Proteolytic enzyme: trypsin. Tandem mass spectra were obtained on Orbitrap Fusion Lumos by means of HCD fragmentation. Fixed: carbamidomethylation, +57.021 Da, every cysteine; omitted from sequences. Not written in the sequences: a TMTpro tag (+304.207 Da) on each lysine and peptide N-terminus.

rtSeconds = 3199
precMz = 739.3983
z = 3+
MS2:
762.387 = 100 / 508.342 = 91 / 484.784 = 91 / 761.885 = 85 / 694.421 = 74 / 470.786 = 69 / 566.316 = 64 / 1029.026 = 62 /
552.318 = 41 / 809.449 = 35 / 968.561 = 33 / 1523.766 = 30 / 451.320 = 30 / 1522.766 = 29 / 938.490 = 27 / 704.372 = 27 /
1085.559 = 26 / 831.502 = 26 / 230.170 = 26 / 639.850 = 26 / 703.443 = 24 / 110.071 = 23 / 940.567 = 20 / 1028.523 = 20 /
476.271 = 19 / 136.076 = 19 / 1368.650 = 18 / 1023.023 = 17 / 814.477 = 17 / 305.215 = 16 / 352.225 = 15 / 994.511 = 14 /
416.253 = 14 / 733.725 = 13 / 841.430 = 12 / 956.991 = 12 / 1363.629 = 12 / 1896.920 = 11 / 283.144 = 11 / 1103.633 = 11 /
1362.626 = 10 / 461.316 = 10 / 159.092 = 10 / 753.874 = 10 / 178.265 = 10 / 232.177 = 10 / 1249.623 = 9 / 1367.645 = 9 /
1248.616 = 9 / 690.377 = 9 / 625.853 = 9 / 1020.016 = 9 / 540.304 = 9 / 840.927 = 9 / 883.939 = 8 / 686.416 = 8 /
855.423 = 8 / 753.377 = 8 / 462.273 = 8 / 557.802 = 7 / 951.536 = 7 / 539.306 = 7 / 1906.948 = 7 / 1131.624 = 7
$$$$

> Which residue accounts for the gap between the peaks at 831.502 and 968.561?
They sit 137.059 apart, and that matches histidine (H) (residue mass 137.059).

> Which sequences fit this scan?
RIEQHYFEDWGK
Confidence: very strong

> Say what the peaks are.
110.071 [imm. H], 136.076 [imm. Y], 159.092 [imm. W], 305.215 [whole tag], 352.225 [b3++], 416.253 [b4++], 451.320 [y1], 461.316 [b1], 476.271 [b5-NH3++], 484.784 [b5++], 508.342 [y2], 557.802 [b6-NH3++], 566.316 [b6++], 639.850 [b7++], 686.416 [b3-NH3], 694.421 [y3], 703.443 [b3], 704.372 [b8++], 733.725 [parent-NH3+++], 753.377 [b9-NH3++], 753.874 [b9-NH3++ M+1], 761.885 [b9++], 762.387 [b9++ M+1], 809.449 [y4], 814.477 [b4-NH3], 831.502 [b4], 938.490 [y5], 940.567 [a5], 951.536 [b5-NH3], 968.561 [b5], 1085.559 [y6], 1103.633 [a6], 1131.624 [b6], 1248.616 [y7], 1249.623 [y7 M+1], 1368.650 [y8-NH3], 1522.766 [b9], 1523.766 [b9 M+1]